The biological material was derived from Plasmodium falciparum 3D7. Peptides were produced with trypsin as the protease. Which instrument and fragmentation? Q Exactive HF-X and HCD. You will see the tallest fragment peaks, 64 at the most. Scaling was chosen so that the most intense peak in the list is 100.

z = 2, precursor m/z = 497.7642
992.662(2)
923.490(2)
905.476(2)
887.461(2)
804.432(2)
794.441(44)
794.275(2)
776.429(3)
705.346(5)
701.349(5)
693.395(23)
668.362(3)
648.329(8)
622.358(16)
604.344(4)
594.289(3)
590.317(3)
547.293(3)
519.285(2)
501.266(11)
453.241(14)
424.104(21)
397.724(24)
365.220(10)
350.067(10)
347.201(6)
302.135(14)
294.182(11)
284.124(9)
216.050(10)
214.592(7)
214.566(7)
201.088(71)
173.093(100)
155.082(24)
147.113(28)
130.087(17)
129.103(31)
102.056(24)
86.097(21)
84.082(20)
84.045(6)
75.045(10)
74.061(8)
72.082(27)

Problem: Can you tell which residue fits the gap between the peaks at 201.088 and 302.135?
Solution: gap=101.047; residue=threonine (T); residue mass=101.048

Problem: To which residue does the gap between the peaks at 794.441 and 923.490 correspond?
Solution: Subtraction gives 129.049, which matches the residue mass of glutamate (E) (129.043).

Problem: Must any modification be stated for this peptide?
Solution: None.

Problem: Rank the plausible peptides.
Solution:
- AETAEKAFK: 99%

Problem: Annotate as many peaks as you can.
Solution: 147.113 is y1; 294.182 is y2; 365.220 is y3; 622.358 is y5; 693.395 is y6; 347.201 is y6^2; 794.441 is y7; 397.724 is y7^2; 923.490 is y8; 201.088 is b2; 302.135 is b3; 701.349 is b7; 129.103 is y1-H2O; 130.087 is y1-NH3; 604.344 is y5-H2O; 776.429 is y7-H2O; 905.476 is y8-H2O; 453.241 is y8-H2O^2; 284.124 is b3-H2O; 173.093 is a2; 74.061 is imm T; 84.045 is imm E-H2O; 84.082 is imm K-NH3; 102.056 is imm E

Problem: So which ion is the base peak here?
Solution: What appears at m/z 173.093 is a2, namely the first 2 residues (AE), charge 1+, minus CO.

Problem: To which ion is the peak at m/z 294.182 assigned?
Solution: Ion: y2. m/z: 294.182. Corresponds to the last 2 residues (FK), charge 1+.

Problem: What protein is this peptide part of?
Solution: Immunoglobulin G-binding protein G (spg, P06654, Streptococcus sp.), residues 319 to 327.